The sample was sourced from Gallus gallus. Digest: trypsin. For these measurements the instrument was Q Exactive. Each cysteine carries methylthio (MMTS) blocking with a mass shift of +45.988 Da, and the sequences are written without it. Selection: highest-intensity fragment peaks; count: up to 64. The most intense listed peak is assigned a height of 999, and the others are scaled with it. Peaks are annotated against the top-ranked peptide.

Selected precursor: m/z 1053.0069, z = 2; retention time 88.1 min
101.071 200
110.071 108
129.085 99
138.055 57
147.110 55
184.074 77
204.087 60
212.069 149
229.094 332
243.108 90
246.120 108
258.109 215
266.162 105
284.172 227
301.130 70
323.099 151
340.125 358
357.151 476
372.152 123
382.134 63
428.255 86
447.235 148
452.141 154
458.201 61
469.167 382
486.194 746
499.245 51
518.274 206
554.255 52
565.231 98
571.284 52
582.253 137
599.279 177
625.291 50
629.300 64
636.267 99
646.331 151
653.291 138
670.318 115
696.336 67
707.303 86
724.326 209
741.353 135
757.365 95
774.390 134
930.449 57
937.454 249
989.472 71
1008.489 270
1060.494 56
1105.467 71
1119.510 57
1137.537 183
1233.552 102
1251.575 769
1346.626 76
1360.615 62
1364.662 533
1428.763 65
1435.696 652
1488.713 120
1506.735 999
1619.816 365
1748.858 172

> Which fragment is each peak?
Q immonium 101.071
H immonium 110.071
b2-NH3 212.069
b2 229.094
internal NQ 243.108
internal QE 258.109
y2-H2O 266.162
y2 284.172
internal YH 301.130
b3-NH3 340.125
b3 357.151
internal NQE 372.152
y3 447.235
a4 458.201
b4-NH3 469.167
b4 486.194
y4 518.274
a5 571.284
b5-NH3 582.253
b5 599.279
y5-NH3 629.300
y5 646.331
b6-NH3 653.291
b6 670.318
b7-NH3 724.326
b7 741.353
y6-NH3 757.365
y6 774.390
y16-NH3 2+ 930.449
y7 937.454
y8 1008.489
y9 1137.537
y10 1251.575
y11 1364.662
y12 1435.696
y13-H2O 1488.713
y13 1506.735
y14 1619.816
y15 1748.858

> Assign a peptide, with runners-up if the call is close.
NNQEIAAINEAYQQAYHK
Confidence: firm, 99%

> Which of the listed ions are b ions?
b2, b3, b4, b5, b6 and b7.